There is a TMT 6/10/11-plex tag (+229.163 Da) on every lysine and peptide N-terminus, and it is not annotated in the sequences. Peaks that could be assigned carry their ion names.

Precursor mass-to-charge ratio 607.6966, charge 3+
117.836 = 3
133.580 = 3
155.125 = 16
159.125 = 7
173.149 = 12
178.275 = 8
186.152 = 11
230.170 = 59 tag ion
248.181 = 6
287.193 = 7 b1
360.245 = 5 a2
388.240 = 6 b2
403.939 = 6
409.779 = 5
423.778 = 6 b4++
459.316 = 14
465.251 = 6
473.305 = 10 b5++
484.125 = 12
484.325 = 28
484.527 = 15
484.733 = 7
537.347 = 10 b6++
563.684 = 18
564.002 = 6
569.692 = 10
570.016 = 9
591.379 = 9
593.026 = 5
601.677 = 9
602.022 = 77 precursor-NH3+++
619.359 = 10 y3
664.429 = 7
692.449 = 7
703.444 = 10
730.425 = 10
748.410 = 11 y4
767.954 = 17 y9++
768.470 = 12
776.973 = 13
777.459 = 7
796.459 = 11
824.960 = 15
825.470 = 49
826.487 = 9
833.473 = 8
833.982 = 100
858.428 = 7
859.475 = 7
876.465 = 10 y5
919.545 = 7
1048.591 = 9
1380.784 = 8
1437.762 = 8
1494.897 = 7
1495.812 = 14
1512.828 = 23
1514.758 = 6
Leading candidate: GTKTVQEKEN
Assignment confidence: secure
Lower-ranked matches: none close
Formula: C70[13C]12H140N17[15N]3O25
Monoisotopic mass: 1820.0612 Da
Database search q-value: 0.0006
Residues the ladder does not order: K3-T4, K8-N10

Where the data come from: Species listed for the study: Homo sapiens and Rattus norvegicus. The digestion used Arg-C. Acquisition details: instrument Orbitrap Fusion Lumos, fragmentation HCD.